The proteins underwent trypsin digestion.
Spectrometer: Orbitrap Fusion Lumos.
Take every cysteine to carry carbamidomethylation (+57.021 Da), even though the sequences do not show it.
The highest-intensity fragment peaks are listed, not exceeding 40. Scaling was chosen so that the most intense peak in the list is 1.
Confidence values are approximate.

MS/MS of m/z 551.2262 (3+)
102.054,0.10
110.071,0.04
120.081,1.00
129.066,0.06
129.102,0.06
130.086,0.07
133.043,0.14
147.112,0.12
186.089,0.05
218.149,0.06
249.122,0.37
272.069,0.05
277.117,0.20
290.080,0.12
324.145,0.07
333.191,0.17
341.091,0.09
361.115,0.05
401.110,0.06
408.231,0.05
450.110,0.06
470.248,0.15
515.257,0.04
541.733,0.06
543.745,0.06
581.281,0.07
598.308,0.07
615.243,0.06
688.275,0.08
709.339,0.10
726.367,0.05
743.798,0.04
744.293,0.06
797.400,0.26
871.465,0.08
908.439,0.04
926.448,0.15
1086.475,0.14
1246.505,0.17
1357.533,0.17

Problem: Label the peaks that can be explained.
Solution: {"y1": 147.112, "y2": 333.191, "y3": 470.248, "y4": 598.308, "y5": 726.367, "y6": 797.400, "y7": 926.448, "y8": 1086.475, "y8^2+": 543.745, "y9": 1246.505, "y10^2+": 688.275, "b2": 277.117, "y1-H2O": 129.102, "y1-NH3": 130.086, "y4-NH3": 581.281, "y5-NH3": 709.339, "y7-H2O": 908.439, "y9-NH3^2+": 615.243, "y10-H2O": 1357.533, "y11-H2O^2+": 743.798, "y11-NH3^2+": 744.293, "a2": 249.122, "int EC-H2O": 272.069, "int EC": 290.080, "int HW": 324.145, "int CEA": 361.115, "int ECC": 450.110, "imm(E)": 102.054, "imm(H)": 110.071, "imm(F)": 120.081, "imm(C(cam))": 133.043}

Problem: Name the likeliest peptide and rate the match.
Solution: FEECCEAQQHWK
Confidence: high
Also possible: none in contention

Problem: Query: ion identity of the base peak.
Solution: That peak, m/z 120.081, is imm(F): the immonium ion of phenylalanine.

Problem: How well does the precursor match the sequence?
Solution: Using the theoretical m/z of 551.2258, one obtains an error of +0.8 ppm.

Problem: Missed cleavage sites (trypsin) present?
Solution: Zero.